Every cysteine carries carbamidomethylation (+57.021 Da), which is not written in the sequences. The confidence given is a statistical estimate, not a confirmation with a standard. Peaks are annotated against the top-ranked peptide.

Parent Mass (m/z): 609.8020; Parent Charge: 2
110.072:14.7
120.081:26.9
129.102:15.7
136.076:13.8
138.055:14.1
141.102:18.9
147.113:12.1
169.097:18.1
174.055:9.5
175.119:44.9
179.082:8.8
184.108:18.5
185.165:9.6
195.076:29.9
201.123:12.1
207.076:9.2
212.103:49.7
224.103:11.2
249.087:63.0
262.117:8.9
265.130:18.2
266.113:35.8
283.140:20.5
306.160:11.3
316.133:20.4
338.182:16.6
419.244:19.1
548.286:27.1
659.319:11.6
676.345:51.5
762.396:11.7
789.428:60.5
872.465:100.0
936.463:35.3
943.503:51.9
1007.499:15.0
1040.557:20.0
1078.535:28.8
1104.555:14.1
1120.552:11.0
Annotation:
mz,ion
175.119,y1
306.160,y2
419.244,y3
548.286,y4
676.345,y5
789.428,y6
936.463,y7
1007.499,y8
1104.555,y9
212.103,b2
283.140,b3
659.319,y5-NH3
872.465,y7-CH4SO
943.503,y8-CH4SO
1040.557,y9-CH4SO
195.076,b2-NH3
265.130,b3-H2O
266.113,b3-NH3
184.108,a2
141.102,internal PA-CO
169.097,internal PA
316.133,internal PAM(+15.99)
Peptide: NPAM(+15.99)LQELMR (almost certain, 99%)
Modifications: oxidation on M4; Calculated mass: 1217.5897 Da; Error: -0.2 ppm; Bond coverage: 9 of 9; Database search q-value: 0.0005; Precursor neutral mass: 1217.589 Da

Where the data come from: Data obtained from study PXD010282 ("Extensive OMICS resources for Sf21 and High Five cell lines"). Species in the dataset: Spodoptera frugiperda and Trichoplusia ni. The sample: strain: Sf21; material: cells; extract: tryptic peptides, high pH reversed-phase prefractionated; method: MaxQuant Andromeda peak list, HCD FTMS. The peptides come from proteins digested with trypsin. Note that fragments of known charge are reported as if singly charged.